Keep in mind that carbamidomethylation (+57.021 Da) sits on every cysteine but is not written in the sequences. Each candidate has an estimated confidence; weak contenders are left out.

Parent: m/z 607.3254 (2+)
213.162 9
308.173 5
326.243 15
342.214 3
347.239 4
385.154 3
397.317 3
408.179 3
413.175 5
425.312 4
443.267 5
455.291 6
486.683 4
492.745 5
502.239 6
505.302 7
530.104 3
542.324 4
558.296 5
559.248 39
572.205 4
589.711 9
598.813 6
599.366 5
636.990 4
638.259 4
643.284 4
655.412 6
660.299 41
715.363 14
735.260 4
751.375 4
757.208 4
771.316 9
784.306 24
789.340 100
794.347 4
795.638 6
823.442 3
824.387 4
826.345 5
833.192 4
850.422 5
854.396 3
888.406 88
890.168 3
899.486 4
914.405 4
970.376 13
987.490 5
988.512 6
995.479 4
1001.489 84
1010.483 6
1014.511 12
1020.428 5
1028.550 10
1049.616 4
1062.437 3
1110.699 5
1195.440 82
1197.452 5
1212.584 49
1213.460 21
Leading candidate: VLLVETGPDDR
Posterior probability: 0.99
PTMs: none
Theoretical neutral mass: 1212.6350 Da
Cleavages seen: 5 of 10
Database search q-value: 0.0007
Order not fixed by the main ion series: V1-L2, G7-R11
Peak annotations:
213.162 9 b2
308.173 5 ?
326.243 15 b3
342.214 3 ?
347.239 4 ?
385.154 3 ?
397.317 3 a4
408.179 3 ?
413.175 5 ?
425.312 4 b4
443.267 5 ?
455.291 6 ?
486.683 4 ?
492.745 5 ?
502.239 6 ?
505.302 7 ?
530.104 3 ?
542.324 4 ?
558.296 5 ?
559.248 39 y5
572.205 4 ?
589.711 9 ?
598.813 6 prec-NH3++
599.366 5 ?
636.990 4 ?
638.259 4 ?
643.284 4 ?
655.412 6 b6
660.299 41 y6
715.363 14 ?
735.260 4 ?
751.375 4 ?
757.208 4 ?
771.316 9 y7-H2O
784.306 24 ?
789.340 100 y7
794.347 4 ?
795.638 6 ?
823.442 3 ?
824.387 4 ?
826.345 5 ?
833.192 4 ?
850.422 5 ?
854.396 3 ?
888.406 88 y8
890.168 3 ?
899.486 4 ?
914.405 4 ?
970.376 13 ?
987.490 5 ?
988.512 6 ?
995.479 4 ?
1001.489 84 y9
1010.483 6 ?
1014.511 12 ?
1020.428 5 ?
1028.550 10 ?
1049.616 4 ?
1062.437 3 ?
1110.699 5 ?
1195.440 82 ?
1197.452 5 ?
1212.584 49 ?
1213.460 21 ?

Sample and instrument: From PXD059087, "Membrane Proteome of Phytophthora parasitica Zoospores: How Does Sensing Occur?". The sample was taken from Phytophthora nicotianae. The sample: material: zoospore cell body membrane fraction; time: zoospore stage; medium: V8 liquid medium, then 2% water agar for 7 days, zoospores released in water; extract: membrane-enriched (Mem-PER), SDS-PAGE gel band in-gel tryptic digest. For digestion, trypsin was used. The data come from timsTOF Pro.